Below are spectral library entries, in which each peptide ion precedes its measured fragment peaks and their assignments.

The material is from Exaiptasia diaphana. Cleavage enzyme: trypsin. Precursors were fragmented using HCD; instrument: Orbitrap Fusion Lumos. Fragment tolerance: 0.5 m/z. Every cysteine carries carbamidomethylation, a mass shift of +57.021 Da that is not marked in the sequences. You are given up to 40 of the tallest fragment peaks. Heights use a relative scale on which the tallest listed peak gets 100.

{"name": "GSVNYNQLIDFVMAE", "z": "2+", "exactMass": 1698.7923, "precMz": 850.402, "peaks": [[120.26, 67, "Imm-F"], [130.22, 16], [148.19, 55, "y1"], [175.21, 38], [201.28, 14], [203.19, 53], [219.24, 100, "y2"], [226.20, 17, "b3-H2O"], [231.26, 14], [235.26, 14], [243.25, 13], [263.24, 28], [276.24, 14], [350.26, 37, "y3"], [356.32, 15], [362.27, 39], [475.32, 13], [493.31, 15, "a5"], [503.33, 15, "b5-H2O"], [521.30, 21, "b5"], [532.40, 14], [584.38, 15], [633.38, 15], [729.43, 14], [746.41, 26, "b7-NH3"], [747.41, 14, "b7-NH3 13C"], [763.40, 16, "b7"], [766.48, 17], [837.54, 36], [859.43, 22, "b8-NH3"], [876.50, 26, "b8"], [950.62, 45], [972.54, 15, "b9-NH3"], [989.56, 14, "b9"], [1049.65, 17], [1104.56, 46, "b10"], [1105.60, 20, "b10 13C"], [1164.67, 26], [1234.64, 15, "b11-NH3"], [1251.65, 19, "b11"]]}
P(correct): 99%

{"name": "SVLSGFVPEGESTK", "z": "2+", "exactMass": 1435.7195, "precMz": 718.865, "peaks": [[120.16, 31, "Imm-F"], [129.17, 45, "y1-H2O"], [130.06, 11], [136.08, 19], [159.08, 40, "a2"], [173.16, 20], [175.17, 16], [183.17, 16], [185.18, 14], [187.15, 34, "b2"], [200.18, 19], [201.16, 32], [211.19, 11], [228.19, 18], [270.21, 12], [300.20, 11, "b3"], [431.30, 14], [521.32, 12, "y5"], [650.33, 11, "y6"], [660.39, 13], [747.39, 100, "y7"], [748.42, 30, "y7 13C"], [786.55, 28], [787.47, 38, "b8"], [788.44, 13, "b8 13C"], [807.51, 14], [841.96, 24], [846.46, 19, "y8"], [887.50, 21], [888.48, 31], [889.51, 15], [984.53, 14], [988.54, 16], [1050.57, 24, "y10"], [1088.62, 15], [1096.61, 19], [1097.63, 11], [1137.60, 30, "y11"], [1138.62, 16, "y11 13C"], [1194.70, 22]]}
P(correct): 99%

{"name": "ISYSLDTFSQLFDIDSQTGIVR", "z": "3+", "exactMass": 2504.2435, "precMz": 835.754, "peaks": [[120.18, 55, "Imm-F"], [129.17, 16], [136.10, 51, "Imm-Y"], [175.14, 22, "y1"], [199.20, 13], [201.17, 26, "b2"], [215.20, 13], [216.23, 19], [229.17, 14], [274.26, 19, "y2"], [346.20, 15, "b3-H2O"], [376.22, 13], [433.31, 16, "b4-H2O"], [444.35, 25, "y4"], [545.41, 31, "y5"], [546.37, 21], [549.09, 13], [631.39, 14], [673.43, 24, "y6"], [674.40, 13, "y6 13C"], [760.52, 57, "y7"], [761.52, 27, "y7 13C"], [762.47, 18], [781.55, 13], [818.50, 13], [857.51, 14, "y8-H2O"], [875.52, 100, "y8"], [876.51, 53, "y8 13C"], [877.50, 17], [988.61, 38, "y9"], [989.66, 26, "y9 13C"], [1096.64, 22], [1097.62, 15], [1103.61, 64, "y10"], [1104.61, 45, "y10 13C"], [1105.66, 14], [1124.56, 13, "b10-H2O"], [1250.70, 41, "y11"], [1251.68, 29, "y11 13C"], [1252.65, 13]]}
P(correct): 99%